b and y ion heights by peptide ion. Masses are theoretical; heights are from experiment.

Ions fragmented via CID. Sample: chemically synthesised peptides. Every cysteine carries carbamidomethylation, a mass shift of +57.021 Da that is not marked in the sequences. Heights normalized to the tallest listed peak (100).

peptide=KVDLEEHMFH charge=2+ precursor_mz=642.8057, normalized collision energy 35
228.1707	4	b2
293.1658	4	b5++
303.1452	23	y2
343.1976	13	b3
415.1685	7	y6++
426.2165	8	b7++
434.1856	16	y3
456.2816	17	b4
471.7105	12	y7++
491.7368	8	b8++
529.2240	36	y8++
565.2710	16	b9++
571.2446	31	y4
578.7582	56	y9++
585.3243	29	b5
700.2872	20	y5
714.3668	23	b6
829.3298	33	y6
851.4258	27	b7
942.4138	26	y7
982.4662	34	b8
1057.4408	53	y8
1129.5347	100	b9
1156.5092	32	y9

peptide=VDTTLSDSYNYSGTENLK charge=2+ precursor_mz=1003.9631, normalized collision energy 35
316.1503	2	b3
374.2398	10	y3
417.1980	4	b4
503.2824	13	y4
513.2485	5	y9++
530.2820	21	b5
604.3301	12	y5
617.3141	5	b6
661.3515	48	y6
695.8097	2	y12++
732.3410	16	b7
739.3257	1	y13++
748.3835	100	y7
795.8677	7	y14++
819.3730	11	b8
846.3916	14	y15++
896.9154	16	y16++
911.4469	51	y8
954.4289	4	y17++
982.4364	20	b9
1025.4899	63	y9
1096.4794	16	b10
1188.5531	34	y10
1259.5426	33	b11
1275.5852	46	y11
1346.5747	12	b12
1390.6121	39	y12
1403.5962	3	b13
1477.6442	92	y13
1504.6438	3	b14
1590.7281	13	y14
1633.6864	4	b15
1691.7759	2	y15
1747.7294	4	b16
1792.8236	1	y16
1860.8134	8	b17

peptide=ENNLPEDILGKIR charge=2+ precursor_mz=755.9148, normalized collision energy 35
244.0928	4	b2
288.2030	3	y2
350.2474	1	y6++
358.1357	8	b3
407.7609	1	y7++
416.2980	1	y3
471.2198	7	b4
472.2822	1	y8++
473.3195	8	y4
520.8086	10	y9++
568.2725	1	b5
577.3506	4	y10++
586.4035	6	y5
612.3170	1	b11++
634.3721	6	y11++
691.3936	8	y12++
697.3151	2	b6
699.4875	15	y6
812.3421	2	b7
814.5145	6	y7
925.4261	1	b8
943.5571	3	y8
1038.5103	1	b9
1040.6099	100	y9
1095.5317	1	b10
1153.6940	3	y10
1223.6266	1	b11
1267.7368	1	y11
1336.7107	2	b12
1381.7798	1	y12

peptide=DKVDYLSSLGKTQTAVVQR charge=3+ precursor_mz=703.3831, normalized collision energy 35
244.1292	6	b2
251.1608	2	y4++
303.1775	3	y2
311.1476	2	b5++
337.2032	1	y6++
343.1976	7	b3
367.6896	1	b6++
401.2325	2	y7++
402.2459	6	y3
411.2056	5	b7++
451.7563	2	y8++
458.2245	10	b4
501.3144	10	y4
511.2637	5	b9++
515.8038	8	y9++
539.7744	3	b10++
544.3146	20	y10++
572.3515	17	y5
600.8566	7	y11++
603.8219	8	b11++
621.2878	24	b5
644.3726	23	y12++
654.3457	14	b12++
673.3992	34	y6
687.8886	32	y13++
718.3750	13	b13++
734.3719	11	b6
744.4307	25	y14++
768.8989	9	b14++
801.4577	12	y7
804.4174	15	b15++
821.4039	8	b7
825.9623	40	y15++
853.9516	9	b16++
883.4758	75	y16++
902.5054	20	y8
903.4858	9	b17++
908.4360	4	b8
933.0100	100	y17++
967.5151	9	b18++
1021.5201	9	b9
1030.6003	4	y9
1078.5415	4	b10
1087.6218	4	y10
1200.7059	1	y11
1206.6365	5	b11
1287.7379	1	y12
1307.6842	1	b12
1374.7699	1	y13
1487.8540	1	y14
1536.7904	1	b14